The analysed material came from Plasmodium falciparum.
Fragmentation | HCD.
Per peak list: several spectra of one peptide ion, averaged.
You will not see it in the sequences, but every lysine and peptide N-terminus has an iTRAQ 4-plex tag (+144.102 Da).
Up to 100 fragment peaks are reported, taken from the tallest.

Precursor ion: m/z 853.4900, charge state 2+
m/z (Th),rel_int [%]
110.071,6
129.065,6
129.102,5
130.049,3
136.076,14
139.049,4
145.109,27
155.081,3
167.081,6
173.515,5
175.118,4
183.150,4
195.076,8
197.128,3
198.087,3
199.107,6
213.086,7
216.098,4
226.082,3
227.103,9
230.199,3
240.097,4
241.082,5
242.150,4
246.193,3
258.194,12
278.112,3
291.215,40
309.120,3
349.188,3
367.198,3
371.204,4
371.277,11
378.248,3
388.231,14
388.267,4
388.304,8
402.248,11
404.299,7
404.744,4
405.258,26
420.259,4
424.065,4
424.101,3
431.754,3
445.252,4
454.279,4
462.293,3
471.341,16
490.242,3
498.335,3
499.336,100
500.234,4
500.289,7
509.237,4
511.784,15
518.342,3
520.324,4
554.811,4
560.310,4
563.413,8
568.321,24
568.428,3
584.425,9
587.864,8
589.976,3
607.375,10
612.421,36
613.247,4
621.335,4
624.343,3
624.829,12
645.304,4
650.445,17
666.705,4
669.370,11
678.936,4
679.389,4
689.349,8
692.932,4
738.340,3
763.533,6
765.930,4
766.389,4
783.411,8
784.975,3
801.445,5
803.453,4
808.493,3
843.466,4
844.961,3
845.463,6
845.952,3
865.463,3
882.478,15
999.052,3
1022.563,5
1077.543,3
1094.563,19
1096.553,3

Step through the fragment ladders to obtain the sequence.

Precursor (2+) at m/z 853.4900: neutral mass 1704.965 Da.

y ions: C-terminus first, starting mass water plus a proton (19.018):
y1 291.215: +272.197 = K(+144.10)
y2 405.258: +114.043 = N
y3 568.321: +163.063 = Y
y4 669.370: +101.049 = T
y5 783.411: +114.041 = N
y6 882.478: +99.067 = V
y8 1094.563: +212.085 = possibly D + P
Last y -> MH+ (whole peptide): 611.41 = unidentified residues

b series (read from the N-terminus; start 1.007, a proton):
b1 258.194: +257.187 = L/I with the terminal +144.10
b2 371.277: +113.083 = L/I
b3 499.336: +128.059 = Q
b4 612.421: +113.085 = L/I

Result: LLQL(212.085 Da)VNTYNK, incomplete where a mass is shown. I and L are not distinguished.

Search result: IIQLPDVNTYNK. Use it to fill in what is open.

212.085 Da is PD, whose residues add up to 212.080.
Whole peptide: calculated 1704.965 Da, measured 1704.965.

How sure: 0.99
Fragment annotation:
y1 +K	291.215
y2 +N	405.258
y3 +Y	568.321
y4 +T	669.370
y5 +N	783.411
y6 +V	882.478
y8 +PD	1094.563
b1 +I	258.194
b2 +I	371.277
b3 +Q	499.336
b4 +L	612.421
y2-NH3	388.231
y5-NH3	766.389
y8-NH3	1077.543
a1	230.199
a3	471.341
a4	584.425
int NT-H2O	198.087
int PD	213.086
int NT	216.098
int IQ	242.150
int YN	278.112
Y immonium	136.076
cleaved tag	145.109